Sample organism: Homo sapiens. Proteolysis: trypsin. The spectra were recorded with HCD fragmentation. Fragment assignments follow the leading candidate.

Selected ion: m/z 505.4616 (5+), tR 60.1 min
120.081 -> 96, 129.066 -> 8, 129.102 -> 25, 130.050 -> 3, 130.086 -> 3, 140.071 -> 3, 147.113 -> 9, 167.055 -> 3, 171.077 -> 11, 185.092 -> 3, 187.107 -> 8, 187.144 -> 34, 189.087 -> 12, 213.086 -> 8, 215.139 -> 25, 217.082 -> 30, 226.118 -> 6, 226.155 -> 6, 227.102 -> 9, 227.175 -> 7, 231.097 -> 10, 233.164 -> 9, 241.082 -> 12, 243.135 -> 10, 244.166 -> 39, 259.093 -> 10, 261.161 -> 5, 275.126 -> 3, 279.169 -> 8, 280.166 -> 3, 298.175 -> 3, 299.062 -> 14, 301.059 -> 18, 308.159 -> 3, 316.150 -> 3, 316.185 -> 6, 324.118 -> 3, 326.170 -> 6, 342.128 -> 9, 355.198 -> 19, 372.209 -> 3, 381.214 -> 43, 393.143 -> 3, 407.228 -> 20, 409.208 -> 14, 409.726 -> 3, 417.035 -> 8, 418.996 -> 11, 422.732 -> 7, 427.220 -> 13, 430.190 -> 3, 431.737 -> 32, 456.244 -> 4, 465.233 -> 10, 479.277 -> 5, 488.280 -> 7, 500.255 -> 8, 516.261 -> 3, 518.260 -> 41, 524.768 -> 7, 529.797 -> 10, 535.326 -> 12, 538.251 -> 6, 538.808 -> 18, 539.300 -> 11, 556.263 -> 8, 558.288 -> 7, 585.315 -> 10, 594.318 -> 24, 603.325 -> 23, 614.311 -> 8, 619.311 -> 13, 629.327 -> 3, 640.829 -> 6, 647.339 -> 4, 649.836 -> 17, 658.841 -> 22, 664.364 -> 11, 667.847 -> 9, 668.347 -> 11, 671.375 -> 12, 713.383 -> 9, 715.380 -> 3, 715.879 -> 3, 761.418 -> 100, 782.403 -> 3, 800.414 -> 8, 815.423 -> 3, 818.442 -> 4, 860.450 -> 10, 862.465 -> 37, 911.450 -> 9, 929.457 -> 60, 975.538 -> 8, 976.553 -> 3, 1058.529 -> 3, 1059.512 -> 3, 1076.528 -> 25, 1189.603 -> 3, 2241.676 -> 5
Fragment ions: y6 761.418 | imm(F) 120.081 | b8 929.457 | y6++ 381.214 | int. PEKY 518.260 | y2 244.166 | y7 862.465 | int. TL-CO 187.144 | y7++ 431.737 | b2 217.082 | y1-H2O 129.102 | int. TL 215.139 | b9 1076.528 | y10-H2O++ 594.318 | y10++ 603.325 | y11-H2O++ 658.841 | y3 407.228 | int. PEK 355.198 | y9++ 538.808 | int. EE-H2O 241.082 | a2 189.087 | b6 671.375 | y4 535.326 | y11++ iso1 668.347 | y5 664.364 | y9-H2O++ 529.797 | int. ET 231.097 | int. EE 259.093 | b8++ 465.233 | int. IE 243.135 | y1 147.113 | y11++ 667.847 | int. FL-CO 233.164 | int. PE 227.102 | b8-H2O 911.450 | int. ET-H2O 213.086 | b7 800.414 | y7-H2O++ 422.732 | b5 558.288 | y8++ 488.280 | y2-H2O 226.155 | int. TLT 316.185 | y8-H2O++ 479.277 | int. FL 261.161 | y5-NH3 647.339 | int. TPEK 456.244 | y1-NH3 130.086 | b4 430.190 | int. TLT-H2O 298.175 | y12-NH3++ 715.879 | b3 316.150 | y6-H2O++ 372.209 | b10 1189.603 | b7-H2O 782.403 | y12-H2O++ 715.380
Hits:
* TDVNKIEEFLEETLTPEKYPK | very high, 99%
Formula: C114H179N25O39
Calculated mass: 2522.2792 Da
Precursor error: -3.0 ppm
Bond coverage: 19 of 20
Protein match: Chloride intracellular channel protein 5 (CLIC5, Q9NZA1)
Order not shown by the fragments: T1-D2